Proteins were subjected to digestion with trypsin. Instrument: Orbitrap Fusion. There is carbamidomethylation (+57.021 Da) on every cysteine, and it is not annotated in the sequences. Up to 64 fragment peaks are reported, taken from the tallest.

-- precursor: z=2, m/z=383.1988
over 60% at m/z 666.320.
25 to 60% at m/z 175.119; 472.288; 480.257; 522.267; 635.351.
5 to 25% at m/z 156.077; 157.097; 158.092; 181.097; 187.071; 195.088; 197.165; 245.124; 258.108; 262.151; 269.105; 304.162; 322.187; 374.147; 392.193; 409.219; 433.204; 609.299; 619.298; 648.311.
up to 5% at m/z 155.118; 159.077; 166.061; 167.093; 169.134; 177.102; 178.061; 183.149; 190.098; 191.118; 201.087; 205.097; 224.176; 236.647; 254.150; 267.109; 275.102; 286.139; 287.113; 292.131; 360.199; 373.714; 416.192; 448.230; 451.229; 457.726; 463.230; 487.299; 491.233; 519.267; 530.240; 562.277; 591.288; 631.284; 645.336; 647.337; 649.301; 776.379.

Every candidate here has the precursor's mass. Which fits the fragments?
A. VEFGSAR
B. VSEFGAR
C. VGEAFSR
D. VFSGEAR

Option C: VGEAFSR.

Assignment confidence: confident
Annotation: b2 at 157.097, y1-17 at 158.092, int GE-28 at 159.077, y1 at 175.119, int GE at 187.071, int EA at 201.087, y2-17 at 245.124, int GEA at 258.108, y2 at 262.151, b3 at 286.139, y3-17 at 392.193, y3 at 409.219, y4-17 at 463.230, y4 at 480.257, y5 at 609.299, y6-18 at 648.311, y6-17 at 649.301, y6 at 666.320